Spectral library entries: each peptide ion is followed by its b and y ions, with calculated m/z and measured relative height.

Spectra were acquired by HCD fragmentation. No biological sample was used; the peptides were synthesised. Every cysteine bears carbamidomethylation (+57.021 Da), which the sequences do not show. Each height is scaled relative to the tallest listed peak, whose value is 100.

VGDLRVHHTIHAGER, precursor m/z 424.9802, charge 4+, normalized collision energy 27
157.10:3 b2
175.12:6 y1
272.12:1 b3
285.14:10 y5++
307.49:3 y8+++
341.69:2 y6++
361.18:6 y3
392.21:5 y7++
422.57:3 b11+++
432.22:13 y4
460.74:6 y8++
475.93:38 y12+++
508.28:8 b9++
514.27:15 y13+++
529.27:1 y9++
533.28:100 y14+++
541.31:1 b5
564.82:1 b10++
569.28:13 y5
578.80:1 y10++
682.36:8 y6
777.44:2 b7
783.41:5 y7

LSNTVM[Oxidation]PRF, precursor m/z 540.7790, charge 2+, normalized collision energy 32
166.09:6 y1
201.12:49 b2
283.64:2 y4++
315.17:9 b3
322.19:2 y2
333.18:4 y5++
383.70:3 y6++
416.21:10 b4
419.24:88 y3
440.72:3 y7++
515.28:2 b5
566.28:100 y4
665.34:91 y5
766.39:66 y6
880.43:94 y7
967.47:88 y8

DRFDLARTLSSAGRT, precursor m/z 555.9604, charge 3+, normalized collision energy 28
120.07:6 y1
272.14:6 b2
437.73:19 b7++
474.76:3 y9++
488.25:3 b8++
491.26:9 y5
510.28:6 y10++
534.23:41 b4
566.83:100 y11++
578.29:19 y6
624.34:9 y12++
667.35:6 b12++
691.37:6 y7
695.86:6 b13++
697.87:22 y13++
792.42:6 y8

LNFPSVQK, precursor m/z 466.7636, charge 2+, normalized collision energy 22
147.11:7 y1
228.13:91 b2
275.17:4 y2
279.67:3 y5++
353.20:13 y6++
374.24:2 y3
375.20:25 b3
410.22:3 y7++
461.27:11 y4
558.32:100 y5
658.36:1 b6
705.39:96 y6
786.41:2 b7
819.44:28 y7

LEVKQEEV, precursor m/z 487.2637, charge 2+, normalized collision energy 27
118.09:39 y1
243.13:88 b2
247.13:6 y2
342.20:9 b3
364.20:5 b6++
428.72:26 b7++
504.23:6 y4
598.36:6 b5
632.33:33 y5
727.40:25 b6
731.39:100 y6
856.44:54 b7
860.44:40 y7

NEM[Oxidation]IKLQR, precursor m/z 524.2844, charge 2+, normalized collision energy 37
175.12:36 y1
244.09:40 b2
272.68:7 y4++
303.18:30 y2
329.22:5 y5++
391.13:34 b3
402.74:28 y6++
416.26:84 y3
467.26:14 y7++
504.21:3 b4
544.36:100 y4
657.44:68 y5
745.39:2 b6
804.48:16 y6
933.52:2 y7

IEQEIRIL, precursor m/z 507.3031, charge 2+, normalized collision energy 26
132.10:7 y1
243.13:43 b2
245.19:5 y2
371.19:9 b3
385.21:8 b6++
386.24:15 y6++
401.29:17 y3
441.76:4 b7++
450.76:4 y7++
500.24:4 b4
514.37:17 y4
643.41:30 y5
769.42:9 b6
771.47:100 y6
882.50:10 b7
900.51:33 y7

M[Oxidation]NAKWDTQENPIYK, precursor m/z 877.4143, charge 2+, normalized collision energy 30
147.11:19 y1
262.09:62 b2
310.18:69 y2
333.12:56 b3
520.31:69 y4
560.74:12 b9++
617.76:44 b10++
634.36:19 y5
647.30:19 b5
666.29:25 b11++
711.36:19 y11++
746.88:19 y12++
762.32:12 b6
763.40:12 y6
891.46:12 y7
992.50:38 y8
1107.53:62 y9
1120.47:12 b9
1234.52:44 b10
1293.61:100 y10
1421.71:25 y11

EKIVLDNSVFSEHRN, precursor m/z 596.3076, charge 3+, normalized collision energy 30
133.06:63 y1
258.14:14 b2
289.16:13 y2
321.65:15 y5++
371.23:34 b3
395.19:33 y6++
426.22:26 y3
444.72:6 y7++
450.25:9 b8++
470.30:9 b4
545.26:17 y9++
555.26:12 y4
602.77:29 y10++
642.30:64 y5
659.31:57 y11++
708.85:56 y12++
765.39:46 y13++
789.36:100 y6
888.43:17 y7
899.48:9 b8
975.46:15 y8
1204.53:13 y10

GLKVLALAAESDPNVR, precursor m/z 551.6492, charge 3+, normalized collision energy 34
175.12:8 y1
243.15:11 y4++
274.19:2 y2
299.21:2 b3
348.24:2 b7++
383.76:3 b8++
388.23:4 y3
398.28:4 b4
485.28:100 y4
511.36:4 b5
582.40:18 b6
600.31:7 y5
687.34:21 y6
695.48:16 b7
766.52:10 b8
816.38:11 y7
887.42:8 y8
958.46:3 y9

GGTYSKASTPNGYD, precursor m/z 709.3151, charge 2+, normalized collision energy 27
134.04:3 y1
216.10:14 b3
297.11:37 y2
354.13:7 y3
379.16:5 b4
466.19:10 b5
468.17:4 y4
475.73:2 b10++
532.75:5 b11++
561.26:25 b12++
565.23:100 y5
594.29:9 b6
601.77:5 y11++
642.80:12 b13++
665.33:17 b7
666.27:23 y6
752.36:27 b8
824.34:4 y8
853.41:64 b9
950.46:2 b10
952.44:10 y9
1039.47:23 y10
1064.50:11 b11
1121.52:35 b12
1202.53:5 y11

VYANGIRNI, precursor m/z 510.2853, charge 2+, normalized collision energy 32
132.10:4 y1
263.14:23 b2
334.18:3 b3
402.25:7 y3
460.75:1 y8++
515.33:3 y4
572.35:16 y5
686.39:33 y6
757.43:100 y7
888.47:2 b8
920.49:27 y8

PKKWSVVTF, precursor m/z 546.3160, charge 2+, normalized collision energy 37
166.09:100 y1
226.15:25 b2
267.13:99 y2
354.25:10 b3
363.72:16 b6++
366.20:3 y3
413.25:11 b7++
463.78:3 b8++
540.33:11 b4
627.36:8 b5
726.43:34 b6
825.50:22 b7
866.48:4 y7
994.57:3 y8

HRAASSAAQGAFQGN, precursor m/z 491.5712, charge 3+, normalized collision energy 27
133.06:32 y1
190.08:27 y2
305.66:1 b6++
318.14:7 y3
341.17:9 b7++
376.69:10 b8++
436.24:1 b4
440.72:22 b9++
465.21:4 y4
469.23:87 b10++
504.75:100 b11++
578.29:25 b12++
610.31:2 b6
642.32:25 b13++
670.83:18 b14++
681.34:7 b7
752.38:10 b8
880.44:4 b9
937.46:3 b10
1008.50:10 b11
1155.57:3 b12